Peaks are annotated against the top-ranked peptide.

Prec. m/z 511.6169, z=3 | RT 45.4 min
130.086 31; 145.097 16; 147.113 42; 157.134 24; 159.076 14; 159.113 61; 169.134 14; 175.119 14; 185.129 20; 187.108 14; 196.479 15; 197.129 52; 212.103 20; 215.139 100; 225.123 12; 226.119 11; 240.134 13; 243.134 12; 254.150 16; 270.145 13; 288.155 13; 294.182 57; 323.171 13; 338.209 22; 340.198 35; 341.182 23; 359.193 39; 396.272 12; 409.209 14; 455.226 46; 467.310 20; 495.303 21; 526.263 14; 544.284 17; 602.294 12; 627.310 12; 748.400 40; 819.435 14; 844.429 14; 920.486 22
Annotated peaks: 130.086 is y1-NH3 | 147.113 is y1 | 215.139 is a2 | 225.123 is b2-H2O | 243.134 is b2 | 270.145 is int(TAP) | 288.155 is int(SVT) | 294.182 is y2 | 338.209 is b3-H2O | 340.198 is int(PNK) | 359.193 is int(ASVT) | 409.209 is y3 | 455.226 is int(PNKN[Deamidated]) | 602.294 is int(PNKN[Deamidated]F) | 748.400 is y6 | 819.435 is y7 | 920.486 is y8
Leading candidate: ELLASVTAPNKN[Deamidated]FK 95%
Mods: deamidation on N12; Formula: C69H113N17O22; Theoretical neutral mass: 1531.8246 Da; Precursor error: +2.8 ppm; Explained intensity: 54%; Bonds covered: 7 of 13; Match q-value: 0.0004; Observed mass: 1531.829 Da; Stretches of unproven order: E1-L2, L3-V6, P9-K11

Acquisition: Taxon: Equus caballus. Sample details: material: dentin. The protein sample was treated with trypsin for digestion. What were the spectra measured on? Q Exactive HF.